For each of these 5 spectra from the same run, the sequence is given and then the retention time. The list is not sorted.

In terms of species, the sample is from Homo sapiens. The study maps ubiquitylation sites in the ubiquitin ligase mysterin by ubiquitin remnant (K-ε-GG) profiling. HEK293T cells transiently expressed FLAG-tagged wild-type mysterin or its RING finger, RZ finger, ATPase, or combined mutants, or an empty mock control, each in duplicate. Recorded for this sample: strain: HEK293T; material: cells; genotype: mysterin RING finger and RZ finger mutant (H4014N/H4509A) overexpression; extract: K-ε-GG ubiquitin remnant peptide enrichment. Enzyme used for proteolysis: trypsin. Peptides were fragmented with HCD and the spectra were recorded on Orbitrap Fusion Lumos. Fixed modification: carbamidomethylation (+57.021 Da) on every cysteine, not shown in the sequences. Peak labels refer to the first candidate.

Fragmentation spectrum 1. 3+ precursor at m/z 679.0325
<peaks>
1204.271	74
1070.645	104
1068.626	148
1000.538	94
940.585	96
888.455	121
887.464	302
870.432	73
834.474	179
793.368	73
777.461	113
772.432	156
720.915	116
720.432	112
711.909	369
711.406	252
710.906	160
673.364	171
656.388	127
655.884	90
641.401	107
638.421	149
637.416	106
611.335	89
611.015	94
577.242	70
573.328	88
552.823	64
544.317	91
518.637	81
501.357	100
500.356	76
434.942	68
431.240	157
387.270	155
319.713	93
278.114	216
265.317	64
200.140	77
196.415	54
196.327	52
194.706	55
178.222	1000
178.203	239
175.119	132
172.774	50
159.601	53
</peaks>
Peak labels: [(175.119, "y1"), (431.240, "y3"), (544.317, "y4"), (673.364, "y5"), (772.432, "y6"), (887.464, "y7"), (1000.538, "y8"), (641.401, "b5"), (870.432, "y7-NH3"), (888.455, "y16-NH3^2+")]
Best match: K(gg)VVSIYGSSIDVELQQR, 99%
tR = 70.7 min

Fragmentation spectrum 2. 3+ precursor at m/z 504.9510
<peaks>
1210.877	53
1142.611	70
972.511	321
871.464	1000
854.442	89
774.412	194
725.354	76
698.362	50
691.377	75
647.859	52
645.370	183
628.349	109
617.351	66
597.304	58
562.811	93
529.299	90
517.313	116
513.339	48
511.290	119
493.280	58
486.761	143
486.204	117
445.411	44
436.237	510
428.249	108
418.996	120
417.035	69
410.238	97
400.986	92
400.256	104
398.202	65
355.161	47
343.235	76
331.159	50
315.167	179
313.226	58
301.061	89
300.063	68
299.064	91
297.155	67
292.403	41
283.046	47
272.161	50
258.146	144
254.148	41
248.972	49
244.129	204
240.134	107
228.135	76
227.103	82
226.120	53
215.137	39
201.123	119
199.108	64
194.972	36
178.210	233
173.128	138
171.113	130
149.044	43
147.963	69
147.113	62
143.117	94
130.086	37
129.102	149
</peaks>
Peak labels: [(147.113, "y1"), (517.313, "y3"), (645.370, "y4"), (774.412, "y5"), (871.464, "y6"), (436.237, "y6^2+"), (972.511, "y7"), (486.761, "y7^2+"), (1142.611, "y9"), (628.349, "y10^2+"), (201.123, "b2"), (258.146, "b3"), (428.249, "b5"), (129.102, "y1-H2O"), (130.086, "y1-NH3"), (854.442, "y6-NH3"), (562.811, "y9-H2O^2+"), (647.859, "y11-H2O^2+"), (691.377, "y12-H2O^2+"), (240.134, "b3-H2O"), (410.238, "b5-H2O"), (173.128, "a2"), (400.256, "a5"), (143.117, "int(GL-CO)"), (171.113, "int(GL)"), (199.108, "int(TP)"), (227.103, "int(PE)"), (228.135, "int(GLG)"), (272.161, "int(GLT)"), (315.167, "int(SGLG)"), (355.161, "int(PEQ)"), (597.304, "int(PEQK(gg))"), (725.354, "int(PEQK(gg)Q)")]
Best match: ISGLGLTPEQK(gg)QK, 95%
tR = 48.1 min

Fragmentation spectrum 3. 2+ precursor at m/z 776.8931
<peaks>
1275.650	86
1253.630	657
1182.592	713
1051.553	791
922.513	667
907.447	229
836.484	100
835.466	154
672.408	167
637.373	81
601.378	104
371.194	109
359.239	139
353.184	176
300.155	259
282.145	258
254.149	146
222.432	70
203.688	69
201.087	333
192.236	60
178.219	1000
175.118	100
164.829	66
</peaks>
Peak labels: [(175.118, "y1"), (359.239, "y3"), (601.378, "y4"), (672.408, "y5"), (922.513, "y7"), (1051.553, "y8"), (1182.592, "y9"), (1253.630, "y10"), (201.087, "b2"), (300.155, "b3"), (371.194, "b4"), (282.145, "b3-H2O"), (353.184, "b4-H2O")]
Best match: EAVAMESYAK(gg)ALR, 99%
tR = 59.7 min

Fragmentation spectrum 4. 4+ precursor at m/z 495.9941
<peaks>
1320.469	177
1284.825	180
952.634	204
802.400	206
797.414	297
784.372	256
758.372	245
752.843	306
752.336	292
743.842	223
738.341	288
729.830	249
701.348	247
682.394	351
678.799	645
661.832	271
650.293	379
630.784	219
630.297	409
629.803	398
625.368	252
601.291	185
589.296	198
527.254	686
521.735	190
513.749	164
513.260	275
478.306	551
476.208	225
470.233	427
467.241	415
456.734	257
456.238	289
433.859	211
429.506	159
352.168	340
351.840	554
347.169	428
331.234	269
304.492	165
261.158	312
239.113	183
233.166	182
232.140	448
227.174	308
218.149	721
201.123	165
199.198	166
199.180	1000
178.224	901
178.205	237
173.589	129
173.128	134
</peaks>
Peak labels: [(218.149, "y2"), (331.234, "y3"), (478.306, "y4"), (625.368, "y5"), (682.394, "y6"), (797.414, "y7"), (467.241, "b3"), (701.348, "b5"), (802.400, "b6"), (470.233, "b7^2+"), (527.254, "b8^2+"), (351.840, "b8^3+"), (650.293, "b10^2+"), (433.859, "b10^3+"), (678.799, "b11^2+"), (752.336, "b12^2+"), (201.123, "y2-NH3"), (352.168, "int(GFF)"), (752.843, "b12^2+ isotope")]
Best match: RFYPHTHNMDGFFIAK, 99%
tR = 59.8 min

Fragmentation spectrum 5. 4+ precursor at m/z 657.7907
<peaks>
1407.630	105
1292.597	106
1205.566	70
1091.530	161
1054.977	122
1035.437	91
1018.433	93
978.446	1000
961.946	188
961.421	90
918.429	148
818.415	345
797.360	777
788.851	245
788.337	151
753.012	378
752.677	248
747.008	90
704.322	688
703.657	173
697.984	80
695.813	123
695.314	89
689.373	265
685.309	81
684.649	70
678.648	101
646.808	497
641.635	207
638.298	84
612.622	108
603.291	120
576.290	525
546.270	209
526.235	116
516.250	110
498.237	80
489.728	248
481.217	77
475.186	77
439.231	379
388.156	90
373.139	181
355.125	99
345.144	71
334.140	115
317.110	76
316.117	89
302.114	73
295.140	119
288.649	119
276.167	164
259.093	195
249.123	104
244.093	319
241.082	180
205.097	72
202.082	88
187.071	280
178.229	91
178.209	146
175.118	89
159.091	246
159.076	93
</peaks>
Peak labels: [(175.118, "y1"), (276.167, "y2"), (439.231, "y3"), (576.290, "y4"), (288.649, "y4^2+"), (689.373, "y5"), (818.415, "y6"), (978.446, "y7"), (489.728, "y7^2+"), (1091.530, "y8"), (546.270, "y8^2+"), (1205.566, "y9"), (603.291, "y9^2+"), (1292.597, "y10"), (646.808, "y10^2+"), (1407.630, "y11"), (704.322, "y11^2+"), (797.360, "y12^2+"), (918.429, "y13^2+"), (612.622, "y13^3+"), (961.946, "y14^2+"), (641.635, "y14^3+"), (684.649, "y15^3+"), (1054.977, "y16^2+"), (703.657, "y16^3+"), (752.677, "y17^3+"), (244.093, "b3"), (373.139, "b4"), (1035.437, "b9"), (961.421, "y7-NH3"), (481.217, "y7-NH3^2+"), (638.298, "y10-NH3^2+"), (695.314, "y11-H2O^2+"), (695.813, "y11-NH3^2+"), (788.851, "y12-NH3^2+"), (355.125, "b4-H2O"), (345.144, "a4"), (159.076, "int(GE-CO)"), (187.071, "int(GE)"), (202.082, "int(SN)"), (205.097, "int(FG)"), (241.082, "int(EE-H2O)"), (259.093, "int(EE)"), (302.114, "int(WD)"), (316.117, "int(GEE)"), (317.110, "int(DSN)"), (334.140, "int(EFG)"), (516.250, "int(ICEL)"), (159.091, "imm. W"), (753.012, "y17^3+ isotope")]
Best match: GGEEFGESK(gg)WDSNICELHYTR, 99%
tR = 66.6 min